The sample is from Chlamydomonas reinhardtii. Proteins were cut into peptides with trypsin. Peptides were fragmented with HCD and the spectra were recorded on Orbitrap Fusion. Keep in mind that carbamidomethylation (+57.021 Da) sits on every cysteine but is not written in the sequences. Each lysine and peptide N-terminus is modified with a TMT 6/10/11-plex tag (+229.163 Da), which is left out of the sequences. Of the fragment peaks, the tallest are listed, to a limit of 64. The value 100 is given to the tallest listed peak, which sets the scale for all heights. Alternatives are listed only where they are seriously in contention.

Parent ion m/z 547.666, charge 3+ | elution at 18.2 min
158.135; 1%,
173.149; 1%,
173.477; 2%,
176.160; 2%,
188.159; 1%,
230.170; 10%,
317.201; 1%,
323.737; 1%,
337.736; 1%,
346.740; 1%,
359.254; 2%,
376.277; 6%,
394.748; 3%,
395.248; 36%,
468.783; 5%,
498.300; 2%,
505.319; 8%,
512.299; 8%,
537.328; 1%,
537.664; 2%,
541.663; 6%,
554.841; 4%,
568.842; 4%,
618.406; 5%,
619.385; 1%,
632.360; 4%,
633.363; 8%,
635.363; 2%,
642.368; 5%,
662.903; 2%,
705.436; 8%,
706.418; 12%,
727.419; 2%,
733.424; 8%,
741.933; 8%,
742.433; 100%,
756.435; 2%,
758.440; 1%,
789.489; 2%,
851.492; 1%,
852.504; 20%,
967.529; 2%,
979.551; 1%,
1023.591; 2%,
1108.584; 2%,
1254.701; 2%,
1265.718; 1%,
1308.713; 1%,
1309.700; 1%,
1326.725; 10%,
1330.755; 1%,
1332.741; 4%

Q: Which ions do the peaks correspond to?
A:
| m/z | ion |
|---|---|
| 230.170 | whole tag |
| 317.201 | b(1) |
| 337.736 | b(2)(2+) |
| 359.254 | y(1)-NH3 |
| 376.277 | y(1) |
| 395.248 | b(3)(2+) |
| 468.783 | b(4)(2+) |
| 505.319 | y(2) |
| 512.299 | b(5)(2+) |
| 541.663 | precursor-H2O(3+) |
| 568.842 | b(6)(2+) |
| 618.406 | y(3) |
| 633.363 | b(7)(2+) |
| 662.903 | y(7)(2+) |
| 705.436 | y(4) |
| 789.489 | b(3) |
| 852.504 | y(5) |
| 967.529 | y(6) |
| 1023.591 | b(5) |
| 1265.718 | b(7) |

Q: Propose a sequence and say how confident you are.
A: {"SKDFSIEK": 0.99}